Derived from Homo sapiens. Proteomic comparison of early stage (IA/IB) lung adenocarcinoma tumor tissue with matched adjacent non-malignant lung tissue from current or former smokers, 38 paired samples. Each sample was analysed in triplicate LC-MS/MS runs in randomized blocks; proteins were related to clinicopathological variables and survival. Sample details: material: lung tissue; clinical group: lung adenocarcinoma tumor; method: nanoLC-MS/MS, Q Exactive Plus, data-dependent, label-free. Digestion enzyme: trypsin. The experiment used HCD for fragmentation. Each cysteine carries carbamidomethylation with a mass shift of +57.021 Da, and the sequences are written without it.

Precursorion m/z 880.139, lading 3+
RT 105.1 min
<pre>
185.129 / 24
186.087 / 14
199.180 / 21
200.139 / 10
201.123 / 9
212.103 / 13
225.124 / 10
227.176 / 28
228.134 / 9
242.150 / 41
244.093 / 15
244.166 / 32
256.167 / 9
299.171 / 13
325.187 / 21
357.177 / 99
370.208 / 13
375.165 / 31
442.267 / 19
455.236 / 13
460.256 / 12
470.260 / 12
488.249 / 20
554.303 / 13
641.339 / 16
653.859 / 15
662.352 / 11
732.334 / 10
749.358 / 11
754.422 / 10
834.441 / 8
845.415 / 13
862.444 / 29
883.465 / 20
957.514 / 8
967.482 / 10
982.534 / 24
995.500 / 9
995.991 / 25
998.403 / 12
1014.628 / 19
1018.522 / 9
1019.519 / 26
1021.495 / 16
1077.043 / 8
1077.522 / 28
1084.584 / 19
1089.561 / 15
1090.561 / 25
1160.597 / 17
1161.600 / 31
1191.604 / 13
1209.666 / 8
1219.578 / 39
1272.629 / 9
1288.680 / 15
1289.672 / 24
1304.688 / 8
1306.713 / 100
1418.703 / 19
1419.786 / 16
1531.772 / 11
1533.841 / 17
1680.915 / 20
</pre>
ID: LQDIPYNIFNLPNIVELSVGHNK at M+1
Confidence in the match: high
Mods: none; Elemental formula: C121H189N31O35; Calculated mass: 2636.3962 Da; Matched intensity: 52%; Bonds covered: 14 of 22; From protein: Osteomodulin (OMD, Q99983); Species: Homo sapiens; Precursor neutral mass: 2637.395 Da (M+1 peak)
Peak identities: 455.236 is y4, 554.303 is y5 +V, 641.339 is y6 +S, 754.422 is y7 +L, 883.465 is y8 +E, 982.534 is y9 +V, 1209.666 is y11 +NI, 1306.713 is y12 +P, 653.859 is y12^2, 1419.786 is y13 +L, 1533.841 is y14 +N, 1680.915 is y15 +F, 1084.584 is y19^2, 242.150 is b2 +LQ, 357.177 is b3 +D, 470.260 is b4 +I, 957.514 is b8, 1289.672 is y12-NH3, 225.124 is b2-NH3, 442.267 is a4, 200.139 is internal-NI-CO, 201.123 is internal-LS, 212.103 is internal-PN, 228.134 is internal-NI, 244.093 is internal-QD, 325.187 is internal-NLP, 375.165 is internal-PYN, 488.249 is internal-IPYN, 749.358 is internal-PYNIFN